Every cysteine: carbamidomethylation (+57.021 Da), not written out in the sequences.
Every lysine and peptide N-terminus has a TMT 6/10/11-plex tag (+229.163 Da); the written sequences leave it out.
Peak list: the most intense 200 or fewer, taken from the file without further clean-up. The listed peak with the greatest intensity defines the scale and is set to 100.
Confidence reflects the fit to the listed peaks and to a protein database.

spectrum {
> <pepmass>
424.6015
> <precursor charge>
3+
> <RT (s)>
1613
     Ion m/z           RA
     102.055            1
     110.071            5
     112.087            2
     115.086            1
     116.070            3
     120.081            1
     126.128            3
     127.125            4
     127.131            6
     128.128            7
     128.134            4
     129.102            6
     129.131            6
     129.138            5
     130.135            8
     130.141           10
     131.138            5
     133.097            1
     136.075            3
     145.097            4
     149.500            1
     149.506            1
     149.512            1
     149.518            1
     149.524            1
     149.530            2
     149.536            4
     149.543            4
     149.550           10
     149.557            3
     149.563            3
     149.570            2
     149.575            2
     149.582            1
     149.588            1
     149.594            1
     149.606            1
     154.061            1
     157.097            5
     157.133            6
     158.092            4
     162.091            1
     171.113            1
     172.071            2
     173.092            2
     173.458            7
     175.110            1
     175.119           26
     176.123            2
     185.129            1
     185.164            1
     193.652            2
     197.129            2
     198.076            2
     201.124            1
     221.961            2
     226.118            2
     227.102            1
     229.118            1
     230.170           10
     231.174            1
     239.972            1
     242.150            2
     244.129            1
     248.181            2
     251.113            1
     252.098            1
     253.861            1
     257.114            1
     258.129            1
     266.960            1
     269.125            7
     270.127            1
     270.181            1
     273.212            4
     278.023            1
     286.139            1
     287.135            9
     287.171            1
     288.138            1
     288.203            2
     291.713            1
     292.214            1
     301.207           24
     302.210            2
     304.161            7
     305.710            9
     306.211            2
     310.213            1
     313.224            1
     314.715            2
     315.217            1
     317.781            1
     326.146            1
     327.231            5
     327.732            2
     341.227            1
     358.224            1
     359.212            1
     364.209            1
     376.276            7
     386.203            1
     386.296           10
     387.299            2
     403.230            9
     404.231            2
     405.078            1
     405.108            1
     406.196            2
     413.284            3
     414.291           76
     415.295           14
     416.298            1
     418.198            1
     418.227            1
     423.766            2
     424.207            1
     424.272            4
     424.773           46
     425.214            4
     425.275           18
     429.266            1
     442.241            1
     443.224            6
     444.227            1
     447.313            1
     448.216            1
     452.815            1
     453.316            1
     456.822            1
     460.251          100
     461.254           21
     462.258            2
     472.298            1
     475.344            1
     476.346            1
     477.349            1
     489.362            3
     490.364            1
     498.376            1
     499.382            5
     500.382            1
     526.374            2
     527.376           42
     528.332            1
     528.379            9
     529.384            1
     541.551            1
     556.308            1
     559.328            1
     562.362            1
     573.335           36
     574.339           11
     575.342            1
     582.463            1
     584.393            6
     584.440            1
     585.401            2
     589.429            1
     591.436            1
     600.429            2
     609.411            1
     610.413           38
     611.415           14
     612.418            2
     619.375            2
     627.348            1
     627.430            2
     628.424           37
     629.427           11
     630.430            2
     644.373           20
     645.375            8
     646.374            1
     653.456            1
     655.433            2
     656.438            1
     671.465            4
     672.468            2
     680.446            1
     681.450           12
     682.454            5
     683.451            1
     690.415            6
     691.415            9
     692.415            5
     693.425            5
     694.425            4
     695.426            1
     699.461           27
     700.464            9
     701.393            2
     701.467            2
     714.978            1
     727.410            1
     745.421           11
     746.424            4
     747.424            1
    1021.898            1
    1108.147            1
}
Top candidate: AIITALGVER - 0.99
PTMs: only the fixed ones; Formula: C54[13C]4H103N14[15N]O16; Error: +1.2 ppm; Share of listed intensity explained: 72%; Bonds covered: 9 of 9; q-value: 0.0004; Taxon: Homo sapiens; Observed mass: 1270.783 Da
Marked peaks: 460.251 -> y4; 414.291 -> b2; 527.376 -> b3; 610.413 -> b4-H2O; 628.424 -> b4; 573.335 -> y5; 699.461 -> b5; 175.119 -> y1; 301.207 -> b1; 461.254 -> y4 M+1; 644.373 -> y6; 415.295 -> b2 M+1; 611.415 -> b4-H2O M+1; 681.450 -> b5-H2O; 574.339 -> y5 M+1; 745.421 -> y7; 629.427 -> b4 M+1; 386.296 -> a2; 230.170 -> intact tag; 130.141 -> tag reporter; 528.379 -> b3 M+1; 403.230 -> y3; 700.464 -> b5 M+1; 287.135 -> y2-NH3; 130.135 -> tag reporter; 645.375 -> y6 M+1; 304.161 -> y2; 128.128 -> tag reporter; 129.102 -> internal GV-CO; 129.131 -> tag reporter; 127.131 -> tag reporter; 443.224 -> y4-NH3; 157.133 -> internal AL-CO; 131.138 -> tag reporter; 499.382 -> a3; 157.097 -> internal GV; 682.454 -> b5-H2O M+1; 129.138 -> tag reporter; 145.097 -> internal TA-CO; 273.212 -> a1; 746.424 -> y7 M+1; 158.092 -> y1-NH3; 671.465 -> a5; 127.125 -> tag reporter; 128.134 -> tag reporter; 126.128 -> tag reporter; 173.092 -> internal TA; 302.210 -> b1 M+1; 701.467 -> b5 M+2; 462.258 -> y4 M+2; 176.123 -> y1 M+1; 112.087 -> immonium R-NH3; 404.231 -> y3 M+1; 600.429 -> a4; 612.418 -> b4-H2O M+2; 387.299 -> a2 M+1; 672.468 -> a5 M+1; 242.150 -> internal ALG; 630.430 -> b4 M+2; 575.342 -> y5 M+2; 556.308 -> y5-NH3; 171.113 -> internal LG; 386.203 -> y3-NH3; 231.174 -> intact tag M+1; 288.138 -> y2-NH3 M+1; 185.129 -> internal AL; 627.348 -> y6-NH3; 270.181 -> internal LGV; 286.139 -> internal GVE; 444.227 -> y4-NH3 M+1; 102.055 -> immonium E; 229.118 -> internal VE; 201.124 -> internal VE-CO; 727.410 -> y7-H2O; 529.384 -> b3 M+2; 747.424 -> y7 M+2; 646.374 -> y6 M+2; 500.382 -> a3 M+1; 364.209 -> y7-H2O^2; 287.171 -> y5^2; 442.241 -> y4-H2O; 416.298 -> b2 M+2

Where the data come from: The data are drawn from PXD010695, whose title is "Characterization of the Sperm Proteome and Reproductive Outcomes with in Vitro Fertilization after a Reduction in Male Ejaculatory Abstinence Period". The specimen is from Homo sapiens. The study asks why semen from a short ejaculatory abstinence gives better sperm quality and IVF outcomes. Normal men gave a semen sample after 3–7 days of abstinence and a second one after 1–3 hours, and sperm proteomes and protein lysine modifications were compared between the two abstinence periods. Experimental condition: material: sperm from semen; clinical group: normal. Digested with trypsin. Instrument used: Orbitrap Fusion. Fragmentation used: HCD.